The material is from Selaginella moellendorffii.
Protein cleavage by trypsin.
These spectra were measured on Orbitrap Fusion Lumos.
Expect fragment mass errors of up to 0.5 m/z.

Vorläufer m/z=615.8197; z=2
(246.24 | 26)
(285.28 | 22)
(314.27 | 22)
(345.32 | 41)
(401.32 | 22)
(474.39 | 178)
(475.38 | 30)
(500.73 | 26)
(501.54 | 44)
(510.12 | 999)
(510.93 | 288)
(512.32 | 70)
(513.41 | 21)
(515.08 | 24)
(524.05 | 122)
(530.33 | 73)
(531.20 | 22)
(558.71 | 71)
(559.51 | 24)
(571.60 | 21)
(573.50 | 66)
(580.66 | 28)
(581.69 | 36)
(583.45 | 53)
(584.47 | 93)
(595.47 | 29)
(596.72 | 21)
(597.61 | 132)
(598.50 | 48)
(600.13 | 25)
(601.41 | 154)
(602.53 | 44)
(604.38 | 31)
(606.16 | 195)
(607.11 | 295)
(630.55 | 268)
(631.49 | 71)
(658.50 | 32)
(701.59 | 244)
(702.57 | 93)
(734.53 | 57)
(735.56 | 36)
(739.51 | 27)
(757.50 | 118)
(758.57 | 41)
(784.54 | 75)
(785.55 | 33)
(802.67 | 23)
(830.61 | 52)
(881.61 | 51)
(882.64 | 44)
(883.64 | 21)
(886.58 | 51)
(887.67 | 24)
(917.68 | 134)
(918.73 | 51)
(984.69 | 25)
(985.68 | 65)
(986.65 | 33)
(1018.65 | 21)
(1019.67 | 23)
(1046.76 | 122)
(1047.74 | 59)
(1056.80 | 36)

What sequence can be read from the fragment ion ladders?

Since the precursor at m/z 615.8197 has charge 2+, its neutral mass is 1229.625 Da.

y fragments, read from the C-terminus, starting with one water and one proton (19.018):
y2 246.24: +227.22 = a mass that would fit A + R, or K/Q + V, or L/I + N
y3 345.32: +99.08 = V
y4 474.39: +129.07 = E
y5 573.50: +99.11 = V
y6 630.55: +57.05 = G
y7 701.59: +71.04 = A
y8 830.61: +129.02 = E
y9 917.68: +87.07 = S
y10 1046.76: +129.08 = E
Remainder from the last y ion to MH+: 183.87 = a mass that would fit A + L/I, or P + S

Reading the b ions from the N-terminus, with a proton (1.007) as the start:
b? 314.27: +313.26 = a gap of unknown composition
b? 401.32: +87.05 = S
b? 530.33: +129.01 = E
b? 601.41: +71.08 = A
b? 658.50: +57.09 = G
b? 757.50: +99.00 = V
b? 886.58: +129.08 = E
b? 985.68: +99.10 = V
b? 1056.80: +71.12 = A
Step from the last b ion to MH+ less water: 155.82 = R

What the steps support is [gap 183.87]ESEAGVEVAR; they leave the rest open.

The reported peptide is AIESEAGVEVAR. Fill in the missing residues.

183.87: AI, 184.121 by calculation
The whole peptide comes to 1229.625 Da, against 1229.625 measured.

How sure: firm
Peak assignments:
mz,ion
246.24,y2
314.27,b3
345.32,y3
401.32,b4
474.39,y4
475.38,y4 13C
512.32,b5-H2O
524.05,y10++
530.33,b5
531.20,b5 13C
573.50,y5
583.45,b6-H2O
601.41,b6
602.53,b6 13C
607.11,p-H2O++
630.55,y6
631.49,y6 13C
658.50,b7
701.59,y7
702.57,y7 13C
739.51,b8-H2O
757.50,b8
758.57,b8 13C
830.61,y8
886.58,b9
887.67,b9 13C
917.68,y9
918.73,y9 13C
985.68,b10
986.65,b10 13C
1046.76,y10
1047.74,y10 13C
1056.80,b11